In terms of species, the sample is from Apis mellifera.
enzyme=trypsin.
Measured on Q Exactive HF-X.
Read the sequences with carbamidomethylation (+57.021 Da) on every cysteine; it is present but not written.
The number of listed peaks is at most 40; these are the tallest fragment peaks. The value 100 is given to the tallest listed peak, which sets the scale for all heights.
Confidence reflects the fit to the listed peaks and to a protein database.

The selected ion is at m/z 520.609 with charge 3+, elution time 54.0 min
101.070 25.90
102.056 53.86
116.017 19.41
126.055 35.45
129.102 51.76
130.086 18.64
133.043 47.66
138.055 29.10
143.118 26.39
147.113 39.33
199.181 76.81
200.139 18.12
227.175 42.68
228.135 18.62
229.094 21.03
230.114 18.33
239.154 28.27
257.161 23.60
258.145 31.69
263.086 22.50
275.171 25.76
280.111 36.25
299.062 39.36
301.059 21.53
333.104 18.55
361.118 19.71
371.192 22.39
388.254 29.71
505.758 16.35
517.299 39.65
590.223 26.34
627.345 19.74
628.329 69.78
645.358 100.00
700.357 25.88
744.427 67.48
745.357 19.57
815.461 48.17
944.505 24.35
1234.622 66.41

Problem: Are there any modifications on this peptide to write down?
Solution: None.

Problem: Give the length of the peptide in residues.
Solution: Length: 13 residues.

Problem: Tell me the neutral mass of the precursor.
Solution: The expression (m/z − 1.00728) × 3 evaluates to 1558.805 Da.

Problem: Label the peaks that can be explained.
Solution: y1 +K (147.113), y2 +Q (275.171), y3 +L (388.254), y4 +E (517.299), y5 +Q (645.358), y6 +V (744.427), y7 +A (815.461), y8 +E (944.505), b2 +IL (227.175), b6 (745.357), y1-H2O (129.102), y1-NH3 (130.086), y2-H2O (257.161), y2-NH3 (258.145), y5-H2O (627.345), y5-NH3 (628.329), a2 (199.181), internal VQ-CO (200.139), internal VQ (228.135), internal TQ (230.114), internal CEA (361.118), internal QEL (371.192), immonium Q (101.070), immonium E (102.056), immonium C(cam) (133.043)

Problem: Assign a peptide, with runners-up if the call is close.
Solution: ILTQCEAVQELQK
Reliability: secure

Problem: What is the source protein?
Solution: lysozyme (lys1, R4U5A5), residues 23 to 35; number of other genes with the same peptide: 1.

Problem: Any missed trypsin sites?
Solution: No site was missed.

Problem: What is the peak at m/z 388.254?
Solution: Ion y3 is the peak at m/z 388.254: the last 3 residues (LQK), charge 1+.

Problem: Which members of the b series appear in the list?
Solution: b2 and b6.